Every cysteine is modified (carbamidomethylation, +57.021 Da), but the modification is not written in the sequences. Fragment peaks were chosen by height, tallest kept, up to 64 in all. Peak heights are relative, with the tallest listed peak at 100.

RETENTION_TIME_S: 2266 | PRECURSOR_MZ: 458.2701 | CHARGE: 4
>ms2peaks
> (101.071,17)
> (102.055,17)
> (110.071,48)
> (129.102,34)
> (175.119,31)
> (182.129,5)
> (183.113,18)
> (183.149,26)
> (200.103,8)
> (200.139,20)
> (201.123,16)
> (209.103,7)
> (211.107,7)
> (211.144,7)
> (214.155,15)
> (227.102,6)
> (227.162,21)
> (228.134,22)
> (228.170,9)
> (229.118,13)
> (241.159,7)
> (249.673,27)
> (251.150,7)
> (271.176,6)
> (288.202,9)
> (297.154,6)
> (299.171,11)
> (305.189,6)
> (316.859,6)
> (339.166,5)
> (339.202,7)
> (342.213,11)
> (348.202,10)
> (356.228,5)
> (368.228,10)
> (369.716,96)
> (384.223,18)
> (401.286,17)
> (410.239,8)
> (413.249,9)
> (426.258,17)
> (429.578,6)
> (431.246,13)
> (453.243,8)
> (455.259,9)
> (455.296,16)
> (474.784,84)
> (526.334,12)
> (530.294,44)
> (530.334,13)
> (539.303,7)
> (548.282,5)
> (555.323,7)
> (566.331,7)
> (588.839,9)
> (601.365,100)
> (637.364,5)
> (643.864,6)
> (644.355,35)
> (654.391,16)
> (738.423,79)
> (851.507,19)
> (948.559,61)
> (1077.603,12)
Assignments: y1 +R 175.119, y2 +L 288.202, y3 +I 401.286, y4 +E 530.334, y5 +A 601.365, y6 +H 738.423, y6^2 369.716, y7 +L 851.507, y7^2 426.258, y8 +P 948.559, y8^2 474.784, y8^3 316.859, y9 +E 1077.603, y9^2 539.303, y10^2 +V 588.839, b2 +VK 228.170, b3 +N 342.213, b4 +L 455.296, b5 +A 526.334, b6 +Q 654.391, y2-NH3 271.176, y9-H2O^2 530.294, y11-H2O^2 643.864, y11-NH3^2 644.355, b2-NH3 211.144, b6-NH3 637.364, b7-H2O^2 368.228, AQ internal 200.103, NL-CO internal 200.139, VE-CO internal 201.123, HA internal 209.103, VE-H2O internal 211.107, EP internal 227.102, NL internal 228.134, VE internal 229.118, LH internal 251.150, NLA internal 299.171, PLH internal 348.202, KNL internal 356.228, PLHAE internal 548.282, imm. Q 101.071, imm. E 102.055, imm. H 110.071
Call: VKNLAQVEPLHAEILR, 99%
Modifications: none; Chemical formula: C82H140N24O23; Calculated monoisotopic mass: 1829.0523 Da; Precursor mass error: -0.6 ppm; Matched intensity: 79%; Bonds covered: 14 of 15; From protein: ABC-type organic anion transporter ABCA8 (ABCA8, O94911); Residues: 1519-1534; Order not fixed by the main ion series: V1-K2

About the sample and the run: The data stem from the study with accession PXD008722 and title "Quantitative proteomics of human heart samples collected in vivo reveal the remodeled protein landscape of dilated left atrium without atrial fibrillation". Taxon: Homo sapiens. Experimental condition: material: right atrium biopsy; clinical group: mitral valve regurgitation; fraction: 11. Digestion protease: trypsin. Spectra from Q Exactive, fragmentation method HCD.